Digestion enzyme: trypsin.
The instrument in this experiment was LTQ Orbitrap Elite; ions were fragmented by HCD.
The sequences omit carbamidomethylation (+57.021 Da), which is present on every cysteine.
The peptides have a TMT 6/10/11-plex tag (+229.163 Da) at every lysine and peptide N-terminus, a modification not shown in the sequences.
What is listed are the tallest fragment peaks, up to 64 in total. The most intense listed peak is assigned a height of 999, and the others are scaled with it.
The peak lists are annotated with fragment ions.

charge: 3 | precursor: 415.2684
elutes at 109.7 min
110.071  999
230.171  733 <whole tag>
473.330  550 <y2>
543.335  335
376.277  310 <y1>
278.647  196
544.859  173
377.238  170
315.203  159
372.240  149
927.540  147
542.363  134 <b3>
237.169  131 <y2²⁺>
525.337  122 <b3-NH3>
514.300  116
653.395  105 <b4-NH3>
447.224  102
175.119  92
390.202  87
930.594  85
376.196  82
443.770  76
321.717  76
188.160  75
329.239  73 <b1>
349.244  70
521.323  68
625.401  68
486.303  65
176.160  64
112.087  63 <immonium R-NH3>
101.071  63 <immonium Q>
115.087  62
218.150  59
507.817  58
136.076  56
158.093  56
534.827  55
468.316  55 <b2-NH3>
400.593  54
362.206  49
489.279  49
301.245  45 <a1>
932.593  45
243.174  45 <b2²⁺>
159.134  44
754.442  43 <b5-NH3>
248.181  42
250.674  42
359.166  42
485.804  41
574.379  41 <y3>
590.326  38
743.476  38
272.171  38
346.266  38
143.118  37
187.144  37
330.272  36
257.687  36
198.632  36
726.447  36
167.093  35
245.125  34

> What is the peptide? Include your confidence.
VRGQTPK, probability 99%